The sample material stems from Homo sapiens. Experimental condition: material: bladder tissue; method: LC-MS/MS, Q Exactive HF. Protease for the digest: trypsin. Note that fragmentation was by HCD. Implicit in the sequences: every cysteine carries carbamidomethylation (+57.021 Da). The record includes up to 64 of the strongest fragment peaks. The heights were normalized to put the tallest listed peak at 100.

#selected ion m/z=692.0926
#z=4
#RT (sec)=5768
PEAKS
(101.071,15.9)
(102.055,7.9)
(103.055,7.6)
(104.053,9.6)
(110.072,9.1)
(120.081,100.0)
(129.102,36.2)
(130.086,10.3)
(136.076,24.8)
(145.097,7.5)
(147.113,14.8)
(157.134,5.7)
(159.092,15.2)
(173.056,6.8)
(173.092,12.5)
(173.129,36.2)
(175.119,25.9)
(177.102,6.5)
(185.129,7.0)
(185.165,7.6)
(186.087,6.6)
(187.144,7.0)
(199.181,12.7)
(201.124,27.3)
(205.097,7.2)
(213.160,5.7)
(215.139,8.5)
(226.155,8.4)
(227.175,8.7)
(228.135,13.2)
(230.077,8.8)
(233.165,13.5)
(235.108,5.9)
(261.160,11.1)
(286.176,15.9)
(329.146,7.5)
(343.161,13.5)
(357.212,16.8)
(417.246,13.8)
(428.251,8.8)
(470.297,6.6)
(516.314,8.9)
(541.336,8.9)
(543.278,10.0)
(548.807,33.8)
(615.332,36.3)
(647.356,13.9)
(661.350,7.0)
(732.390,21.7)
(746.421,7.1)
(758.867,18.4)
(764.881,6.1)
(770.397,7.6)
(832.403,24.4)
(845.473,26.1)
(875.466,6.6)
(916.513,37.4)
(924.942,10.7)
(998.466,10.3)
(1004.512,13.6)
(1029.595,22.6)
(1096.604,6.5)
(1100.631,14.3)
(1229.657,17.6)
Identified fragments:
ion	m/z
y1	175.119
y3	417.246
y4	516.314
y5	647.356
y6	746.421
y7	875.466
y8	1004.512
y10	1229.657
y10²⁺	615.332
y13²⁺	758.867
y14²⁺	832.403
y16²⁺	924.942
b2	201.124
b4	428.251
b5	543.278
a2	173.129
internal GD	173.056
internal FG-CO	177.102
internal VL-CO	185.165
internal GQ	186.087
internal LL-CO	199.181
internal FG	205.097
internal VL	213.160
internal PK	226.155
internal LL	227.175
internal LN	228.135
internal ND	230.077
internal NDV	329.146
internal LND	343.161
imm(Q)	101.071
imm(E)	102.055
imm(M)	104.053
imm(F)	120.081
Ranked matches:
- SLLNDVQFGQFGDDPKEEVMVLER [99%]
Mods: none | Elemental formula: C121H189N31O41S | Calculated mass: 2764.3378 Da | Taxon: Homo sapiens | Order taken from the database: S1-L2, L3-N4, V6-F8, G9-Q10, G12-D14, P15-K16, L22-E23